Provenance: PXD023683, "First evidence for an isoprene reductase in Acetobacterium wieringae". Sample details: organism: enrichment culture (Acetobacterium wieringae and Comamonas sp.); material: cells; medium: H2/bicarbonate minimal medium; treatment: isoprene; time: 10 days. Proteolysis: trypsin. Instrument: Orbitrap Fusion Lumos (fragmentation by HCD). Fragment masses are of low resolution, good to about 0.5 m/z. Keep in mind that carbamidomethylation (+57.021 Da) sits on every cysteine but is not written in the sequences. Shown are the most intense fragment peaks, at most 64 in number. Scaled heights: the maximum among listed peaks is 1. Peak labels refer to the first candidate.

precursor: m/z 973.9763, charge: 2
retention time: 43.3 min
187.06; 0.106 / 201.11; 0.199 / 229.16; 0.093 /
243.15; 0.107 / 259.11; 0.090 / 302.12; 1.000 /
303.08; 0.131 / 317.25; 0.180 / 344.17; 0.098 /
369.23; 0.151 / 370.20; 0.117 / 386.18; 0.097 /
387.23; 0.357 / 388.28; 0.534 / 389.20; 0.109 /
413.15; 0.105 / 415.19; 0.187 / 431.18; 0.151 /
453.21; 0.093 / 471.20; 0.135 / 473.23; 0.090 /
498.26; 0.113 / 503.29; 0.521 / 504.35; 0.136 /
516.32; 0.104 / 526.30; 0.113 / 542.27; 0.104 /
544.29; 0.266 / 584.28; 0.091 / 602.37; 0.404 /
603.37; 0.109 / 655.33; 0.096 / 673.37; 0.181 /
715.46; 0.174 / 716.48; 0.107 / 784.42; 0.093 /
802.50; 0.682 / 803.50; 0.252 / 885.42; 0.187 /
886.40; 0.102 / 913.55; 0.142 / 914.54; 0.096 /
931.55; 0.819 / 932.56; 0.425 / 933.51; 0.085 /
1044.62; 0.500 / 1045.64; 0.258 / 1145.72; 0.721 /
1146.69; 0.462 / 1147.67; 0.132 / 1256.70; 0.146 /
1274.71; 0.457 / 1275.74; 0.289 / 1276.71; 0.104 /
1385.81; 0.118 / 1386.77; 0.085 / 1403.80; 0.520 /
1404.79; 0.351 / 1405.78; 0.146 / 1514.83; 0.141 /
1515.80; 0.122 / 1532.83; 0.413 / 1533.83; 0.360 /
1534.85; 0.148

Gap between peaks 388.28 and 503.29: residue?
Observed 115.01, residue mass 115.03, matched to aspartate (D).

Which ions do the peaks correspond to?
317.25 y3 +GLK; 388.28 y4 +A; 503.29 y5 +D; 602.37 y6 +V; 715.46 y7 +L; 802.50 y8 +S; 931.55 y9 +E; 1044.62 y10 +I; 1145.72 y11 +T; 1274.71 y12 +E; 1403.80 y13 +E; 1532.83 y14 +E; 187.06 b2 +AD; 302.12 b3 +D; 415.19 b4 +I; 544.29 b5 +E; 673.37 b6 +E; 243.15 y2-NH3; 584.28 y6-H2O; 913.55 y9-H2O; 1256.70 y12-H2O; 1514.83 y14-H2O; 526.30 b5-H2O; 655.33 b6-H2O; 885.42 b8-H2O; 387.23 a4; 516.32 a5; 784.42 b7-H2O or y8-H2O; 389.20 y4 isotope; 504.35 y5 isotope; 603.37 y6 isotope; 803.50 y8 isotope; 886.40 b8-H2O isotope; 932.56 y9 isotope; 1045.64 y10 isotope; 1146.69 y11 isotope; 1275.74 y12 isotope; 1404.79 y13 isotope; 1533.83 y14 isotope

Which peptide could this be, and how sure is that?
1. ADDIEEETIESLVDAGLK: 99%

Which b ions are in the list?
b2, b3, b4, b5 and b6.

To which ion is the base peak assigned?
Identity of m/z 302.12: b3 - the first 3 residues (ADD), charge 1+.

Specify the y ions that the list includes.
y3, y4, y5, y6, y7, y8, y9, y10, y11, y12, y13 and y14.